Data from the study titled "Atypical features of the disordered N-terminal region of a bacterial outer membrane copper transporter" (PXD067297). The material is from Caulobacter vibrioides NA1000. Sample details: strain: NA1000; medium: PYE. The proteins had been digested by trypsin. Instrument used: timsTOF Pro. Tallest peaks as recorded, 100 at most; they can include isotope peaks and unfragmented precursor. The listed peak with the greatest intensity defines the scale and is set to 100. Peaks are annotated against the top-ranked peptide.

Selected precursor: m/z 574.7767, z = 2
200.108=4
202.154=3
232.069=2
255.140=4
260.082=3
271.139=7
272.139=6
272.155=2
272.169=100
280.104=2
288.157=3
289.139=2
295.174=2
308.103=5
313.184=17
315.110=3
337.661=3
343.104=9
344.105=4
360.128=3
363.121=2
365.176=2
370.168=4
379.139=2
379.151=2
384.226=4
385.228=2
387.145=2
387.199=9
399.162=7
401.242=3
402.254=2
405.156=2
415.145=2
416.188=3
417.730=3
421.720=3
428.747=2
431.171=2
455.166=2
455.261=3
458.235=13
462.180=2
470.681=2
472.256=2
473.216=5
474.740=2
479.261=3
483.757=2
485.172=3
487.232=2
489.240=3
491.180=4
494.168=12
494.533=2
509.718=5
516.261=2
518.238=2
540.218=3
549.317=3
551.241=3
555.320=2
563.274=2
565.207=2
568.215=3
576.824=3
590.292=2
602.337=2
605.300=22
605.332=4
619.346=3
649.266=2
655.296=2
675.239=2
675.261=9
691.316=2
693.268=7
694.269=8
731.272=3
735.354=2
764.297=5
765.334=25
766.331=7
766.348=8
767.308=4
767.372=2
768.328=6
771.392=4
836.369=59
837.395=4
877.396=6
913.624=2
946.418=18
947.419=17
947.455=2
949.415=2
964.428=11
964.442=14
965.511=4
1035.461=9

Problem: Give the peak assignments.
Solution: 255.14 -> y2-NH3 | 271.14 -> int(AQA) | 272.17 -> y2 | 295.17 -> b3-H2O | 308.10 -> int(C[+57.0215]F) | 313.18 -> b3 | 370.17 -> y3-NH3 | 384.23 -> b4 | 385.23 -> b4+i | 387.20 -> y3 | 431.17 -> int(AQAC[+57.0215]) | 458.24 -> y4 | 494.17 -> int(C[+57.0215]FAD) | 509.72 -> y9-NH3²⁺ | 518.24 -> y9²⁺ | 605.30 -> y5 | 691.32 -> b6 | 765.33 -> y6 | 766.33 -> y6+i | 836.37 -> y7 | 877.40 -> b8 | 946.42 -> y8-H2O | 947.42 -> y8-H2O+i | 964.43 -> y8 | 1035.46 -> y9

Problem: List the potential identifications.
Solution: {"LAQAC[+57.0215]FADPR": 0.99}

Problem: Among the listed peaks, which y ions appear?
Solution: y2, y3, y4, y5, y6, y7, y8 and y9.